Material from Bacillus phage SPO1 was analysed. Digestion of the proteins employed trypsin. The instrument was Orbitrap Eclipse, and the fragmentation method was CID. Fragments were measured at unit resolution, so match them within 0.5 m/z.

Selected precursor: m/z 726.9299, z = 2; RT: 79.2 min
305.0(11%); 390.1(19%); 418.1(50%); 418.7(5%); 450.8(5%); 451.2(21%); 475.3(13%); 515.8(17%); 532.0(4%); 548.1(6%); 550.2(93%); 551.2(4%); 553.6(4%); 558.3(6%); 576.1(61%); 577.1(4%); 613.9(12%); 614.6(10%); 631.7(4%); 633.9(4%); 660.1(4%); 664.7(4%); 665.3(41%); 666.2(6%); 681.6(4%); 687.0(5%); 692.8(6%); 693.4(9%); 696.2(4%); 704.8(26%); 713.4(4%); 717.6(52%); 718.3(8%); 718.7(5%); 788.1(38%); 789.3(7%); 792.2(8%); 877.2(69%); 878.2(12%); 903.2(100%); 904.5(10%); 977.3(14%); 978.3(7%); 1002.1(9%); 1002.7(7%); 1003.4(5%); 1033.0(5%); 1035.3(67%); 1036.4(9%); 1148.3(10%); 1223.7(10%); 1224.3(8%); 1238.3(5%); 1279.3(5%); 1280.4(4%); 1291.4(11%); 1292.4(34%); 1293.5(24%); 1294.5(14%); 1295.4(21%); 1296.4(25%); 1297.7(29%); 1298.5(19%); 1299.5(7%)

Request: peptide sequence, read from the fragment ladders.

With a charge of 2+, the precursor at m/z 726.9299 amounts to 1451.845 Da as a neutral molecule.

y ladder as read from the C-terminus, with water plus a proton (19.018) as the base:
y1 451.2: +432.2 = K(+304.21)
y2 550.2: +99.0 = V
y3 665.3: +115.1 = D
y5 877.2: +211.9 = perhaps D + P, or L/I + V (order unknown)
y7 1035.3: +158.1 = perhaps A + S, or G + T (order unknown)
Difference between MH+ and the last y ion: 417.6 = L/I with the terminal +304.21

Starting from a proton (1.007), the b series reads from the N-terminus:
b1 418.1: +417.1 = L/I with the terminal +304.21
b2 475.3: +57.2 = G
b3 576.1: +100.8 = T
b5 788.1: +212.0 = perhaps D + P, or L/I + V (order unknown)
b6 903.2: +115.1 = D
Interval from the last b ion to the full peptide (MH+ less H2O): 531.6 = perhaps K(+304.21) + V (order unknown)

These singly charged ions give only part of the sequence: (tmtpro)-LGT<212.0>DVK(tmtpro). Leu and Ile weigh the same, so both are written L.

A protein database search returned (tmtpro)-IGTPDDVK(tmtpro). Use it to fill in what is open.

Gap 212.0 -> PD (212.080)
Calculated mass 1451.848 Da; observed 1451.845 Da.

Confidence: 98%
Ion assignments:
m/z 390.1: a(1)
m/z 418.1: b(1)
m/z 451.2: y(1)
m/z 475.3: b(2)
m/z 548.1: a(3)
m/z 550.2: y(2)
m/z 551.2: y(2) 13C
m/z 576.1: b(3)
m/z 577.1: b(3) 13C
m/z 665.3: y(3)
m/z 666.2: y(3) 13C
m/z 717.6: precursor-H2O++
m/z 788.1: b(5)
m/z 789.3: b(5) 13C
m/z 877.2: y(5)
m/z 878.2: y(5) 13C
m/z 903.2: b(6)
m/z 1035.3: y(7)
m/z 1036.4: y(7) 13C